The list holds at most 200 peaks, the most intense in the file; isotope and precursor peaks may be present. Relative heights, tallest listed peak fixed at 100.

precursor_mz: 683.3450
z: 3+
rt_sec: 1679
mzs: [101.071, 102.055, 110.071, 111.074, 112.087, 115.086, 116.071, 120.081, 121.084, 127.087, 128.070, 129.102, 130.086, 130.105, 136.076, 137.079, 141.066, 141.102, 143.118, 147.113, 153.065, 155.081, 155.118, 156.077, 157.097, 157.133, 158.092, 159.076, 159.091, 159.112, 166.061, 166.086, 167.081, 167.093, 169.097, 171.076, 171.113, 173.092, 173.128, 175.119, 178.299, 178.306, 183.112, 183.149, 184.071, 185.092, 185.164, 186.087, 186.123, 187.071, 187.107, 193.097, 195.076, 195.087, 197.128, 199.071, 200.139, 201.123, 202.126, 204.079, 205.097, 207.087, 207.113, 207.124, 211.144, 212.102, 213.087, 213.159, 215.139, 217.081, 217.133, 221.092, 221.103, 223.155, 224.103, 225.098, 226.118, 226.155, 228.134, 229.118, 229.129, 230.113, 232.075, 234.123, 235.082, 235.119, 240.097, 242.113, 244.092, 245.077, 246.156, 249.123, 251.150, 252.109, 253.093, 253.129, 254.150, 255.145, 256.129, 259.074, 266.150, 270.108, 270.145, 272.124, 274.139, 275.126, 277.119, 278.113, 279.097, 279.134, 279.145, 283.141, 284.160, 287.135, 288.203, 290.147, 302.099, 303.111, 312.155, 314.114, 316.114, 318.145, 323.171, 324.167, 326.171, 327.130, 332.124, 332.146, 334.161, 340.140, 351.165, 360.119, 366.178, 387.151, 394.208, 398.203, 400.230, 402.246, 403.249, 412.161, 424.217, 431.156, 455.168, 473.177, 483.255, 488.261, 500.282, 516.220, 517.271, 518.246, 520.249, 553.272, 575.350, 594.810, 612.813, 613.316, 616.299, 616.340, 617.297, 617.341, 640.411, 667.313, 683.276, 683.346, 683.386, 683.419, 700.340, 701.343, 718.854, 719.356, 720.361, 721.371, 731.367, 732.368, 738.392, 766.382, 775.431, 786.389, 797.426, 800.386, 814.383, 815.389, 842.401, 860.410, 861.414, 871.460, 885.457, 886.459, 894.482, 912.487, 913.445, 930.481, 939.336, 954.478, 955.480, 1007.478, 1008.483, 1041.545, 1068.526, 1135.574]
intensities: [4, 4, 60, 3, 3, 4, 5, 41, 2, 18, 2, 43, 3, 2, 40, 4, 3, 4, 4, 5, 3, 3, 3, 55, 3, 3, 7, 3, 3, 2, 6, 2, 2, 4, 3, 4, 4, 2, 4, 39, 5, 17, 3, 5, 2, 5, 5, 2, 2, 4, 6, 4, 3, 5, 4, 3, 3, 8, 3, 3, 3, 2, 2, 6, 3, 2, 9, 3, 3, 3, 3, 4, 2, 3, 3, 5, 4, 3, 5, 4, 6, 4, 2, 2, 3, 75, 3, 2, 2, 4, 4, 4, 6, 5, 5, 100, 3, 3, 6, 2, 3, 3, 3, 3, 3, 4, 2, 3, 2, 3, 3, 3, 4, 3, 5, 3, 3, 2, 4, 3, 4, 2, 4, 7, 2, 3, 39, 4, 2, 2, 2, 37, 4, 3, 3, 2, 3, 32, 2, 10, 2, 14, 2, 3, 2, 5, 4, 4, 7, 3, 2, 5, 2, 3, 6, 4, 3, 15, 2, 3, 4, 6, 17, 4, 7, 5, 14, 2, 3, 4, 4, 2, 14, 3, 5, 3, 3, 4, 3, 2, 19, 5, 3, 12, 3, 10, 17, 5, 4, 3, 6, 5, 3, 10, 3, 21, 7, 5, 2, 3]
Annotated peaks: 102.06 -> immonium E | 112.09 -> immonium R-NH3 | 120.08 -> immonium F | 121.08 -> immonium F iso1 | 158.09 -> y1-NH3 | 175.12 -> y1 | 217.13 -> a2 | 228.13 -> internal-GVA | 229.13 -> y2-NH3 | 246.16 -> y2 | 272.12 -> internal-VDG | 327.13 -> internal-PDN | 387.15 -> internal-DVDG | 402.25 -> y4 | 403.25 -> y4 iso1 | 488.26 -> b4 | 517.27 -> y5 | 553.27 -> internal-PSRPD | 594.81 -> b10^2 | 616.34 -> y6 | 617.34 -> y6 iso1 | 667.31 -> internal-PSRPDN | 683.35 -> precursor^3 | 700.34 -> b6 | 701.34 -> b6 iso1 | 731.37 -> y7 | 732.37 -> y7 iso1 | 766.38 -> b13^2 | 786.39 -> a7 | 814.38 -> b7 | 815.39 -> b7 iso1 | 842.40 -> y8-H2O | 860.41 -> y8 | 861.41 -> y8 iso1 | 885.46 -> a8 | 886.46 -> a8 iso1 | 913.45 -> b8 | 1007.48 -> y9 | 1008.48 -> y9 iso1 | 1041.55 -> b9 | 1135.57 -> y10
First choice: FPSRPDNVKFEDVDGVAR
How sure: 0.99
Modified residues: none
Formula: C90H138N26O29
Calculated mass: 2047.0123 Da
Matched intensity: 25%
Bonds covered: 12 of 17
Order taken from the database: F1-R4, P5-D6, G15-V16

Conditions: Sampled organism(s): Scylla paramamosain. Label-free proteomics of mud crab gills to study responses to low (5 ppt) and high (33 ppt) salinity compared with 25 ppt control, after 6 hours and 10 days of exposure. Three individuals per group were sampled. Gill proteins extracted with 8 M urea and sonication, cleaned up, separated by SDS-PAGE in five fractions, in-gel trypsin digestion, fractions pooled; C18 nanoLC with 194 min gradient on Orbitrap Fusion Lumos, DDA HCD; MaxQuant LFQ. Digestion: trypsin. The instrument was Orbitrap Fusion Lumos, and the fragmentation method was HCD.